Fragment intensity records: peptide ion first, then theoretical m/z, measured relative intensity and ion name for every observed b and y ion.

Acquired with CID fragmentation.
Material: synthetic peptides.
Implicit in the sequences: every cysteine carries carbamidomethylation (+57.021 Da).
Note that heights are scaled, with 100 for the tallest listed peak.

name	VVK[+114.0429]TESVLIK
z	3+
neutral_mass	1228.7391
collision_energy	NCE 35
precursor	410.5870
#peak_mz	Abund	ion
147.113	6.0	y1
187.144	3.0	y3^2
199.144	26.0	b2
221.145	7.0	b3^2
236.678	4.0	y4^2
260.197	8.0	y2
271.668	7.0	b4^2
280.194	8.0	y5^2
336.190	23.0	b5^2
344.716	3.0	y6^2
373.281	49.0	y3
379.706	11.0	b6^2
395.239	14.0	y7^2
429.240	6.0	b7^2
441.282	5.0	b3
472.349	15.0	y4
485.782	6.0	b8^2
516.308	100.0	y8^2
542.330	11.0	b4
559.381	51.0	y5
565.843	13.0	y9^2
671.372	3.0	b5
688.424	10.0	y6
758.404	2.0	b6
789.472	3.0	y7
857.473	1.0	b7
970.557	1.0	b8

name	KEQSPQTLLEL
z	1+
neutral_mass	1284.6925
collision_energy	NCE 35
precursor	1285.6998
#peak_mz	Abund	ion
473.235	2.0	b4
570.288	2.0	b5
588.360	1.0	y5
698.347	9.0	b6
716.419	1.0	y6
799.394	10.0	b7
813.472	33.0	y7
900.504	5.0	y8
912.479	51.0	b8
1025.563	71.0	b9
1028.562	4.0	y9
1154.605	100.0	b10
1157.605	3.0	y10

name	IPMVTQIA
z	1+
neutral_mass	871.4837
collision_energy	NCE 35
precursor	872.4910
#peak_mz	Abund	ion
342.185	2.0	b3
432.245	2.0	y4
441.253	9.0	b4
531.314	3.0	y5
542.301	8.0	b5
662.354	1.0	y6
670.359	83.0	b6
759.407	8.0	y7
783.443	100.0	b7

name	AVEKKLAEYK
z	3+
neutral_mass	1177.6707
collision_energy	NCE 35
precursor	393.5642
#peak_mz	Abund	ion
147.113	4.5	y1
171.113	33.3	b2
300.155	4.5	b3
310.176	62.1	y2
312.174	16.7	y5^2
335.218	12.1	b6^2
376.221	6.1	y6^2
435.258	16.7	b8^2
439.219	7.6	y3
440.269	62.1	y7^2
504.790	100.0	y8^2
510.256	30.3	y4
516.790	6.1	b9^2
554.324	30.3	y9^2
556.345	10.6	b5
623.340	13.6	y5
751.435	10.6	y6

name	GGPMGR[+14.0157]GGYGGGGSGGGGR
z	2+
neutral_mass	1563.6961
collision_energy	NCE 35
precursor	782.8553
#peak_mz	Abund	ion
343.143	4.0	b4
346.183	1.0	y4
400.165	10.0	b5
403.205	1.0	y5
424.198	2.0	b9^2
452.708	3.0	b10^2
469.707	2.0	y12^2
490.237	3.0	y6
509.730	2.0	b12^2
538.241	2.0	b13^2
547.258	6.0	y7
570.282	6.0	b6
581.757	1.0	b14^2
583.276	2.0	y14^2
604.280	7.0	y8
610.267	12.0	b15^2
611.787	5.0	y15^2
627.303	5.0	b7
638.778	3.0	b16^2
661.301	12.0	y9
667.289	5.0	b17^2
677.307	5.0	y16^2
684.325	7.0	b8
695.799	3.0	b18^2
718.323	100.0	y10
725.834	9.0	y17^2
754.345	26.0	y18^2
847.388	7.0	b9
881.386	8.0	y11
904.409	6.0	b10
938.407	14.0	y12
961.431	14.0	b11
995.429	81.0	y13
1018.452	4.0	b12
1075.474	6.0	b13
1162.506	7.0	b14
1219.527	6.0	b15
1276.549	4.0	b16
1333.570	5.0	b17
1390.592	10.0	b18

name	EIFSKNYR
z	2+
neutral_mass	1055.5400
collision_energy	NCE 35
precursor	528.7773
#peak_mz	Abund	ion
243.134	8.3	b2
334.180	8.3	y5^2
338.182	8.3	y2
407.714	100.0	y6^2
452.225	29.2	y3
464.256	33.3	y7^2
580.320	16.7	y4
667.352	37.5	y5
814.421	45.8	y6

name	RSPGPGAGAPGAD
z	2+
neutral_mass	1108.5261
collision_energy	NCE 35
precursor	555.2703
#peak_mz	Abund	ion
244.140	5.0	b2
341.193	2.0	b3
359.156	70.0	y4
398.215	2.0	b4
424.722	4.0	b10^2
430.193	3.0	y5
453.233	4.0	b11^2
487.215	5.0	y6
488.752	48.0	b12^2
495.267	1.0	b5
623.326	10.0	b7
680.347	3.0	b8
712.326	3.0	y9
751.385	100.0	b9
866.400	12.0	y11
905.459	1.0	b11

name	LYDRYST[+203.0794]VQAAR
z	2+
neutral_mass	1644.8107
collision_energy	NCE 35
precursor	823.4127
#peak_mz	Abund	ion
445.252	3.0	y4
544.320	3.0	y5
548.283	6.0	b4
627.826	100.0	y9^2
685.339	5.0	y10^2
711.346	1.0	b5
766.871	3.0	y11^2
935.479	5.0	y7
1098.543	11.0	y8
1201.573	3.0	b8
1329.632	2.0	b9
1400.669	4.0	b10
1471.706	18.0	b11

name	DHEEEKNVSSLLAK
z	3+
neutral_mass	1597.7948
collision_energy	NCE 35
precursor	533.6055
#peak_mz	Abund	ion
218.150	6.0	y2
222.663	1.0	y4^2
253.093	26.0	b2
309.695	1.0	y6^2
331.234	5.0	y3
359.229	2.0	y7^2
382.136	10.0	b3
384.662	4.0	b6^2
416.250	7.0	y8^2
441.683	12.0	b7^2
444.318	7.0	y4
480.298	7.0	y9^2
491.217	28.0	b8^2
511.178	33.0	b4
544.819	13.0	y10^2
578.249	3.0	b10^2
609.340	12.0	y11^2
618.382	100.0	y6
634.791	9.0	b11^2
640.221	29.0	b5
673.862	36.0	y12^2
691.333	9.0	b12^2
717.451	44.0	y7
726.852	3.0	b13^2
742.391	2.0	y13^2
768.316	24.0	b6
831.493	26.0	y8
882.359	4.0	b7
981.427	1.0	b8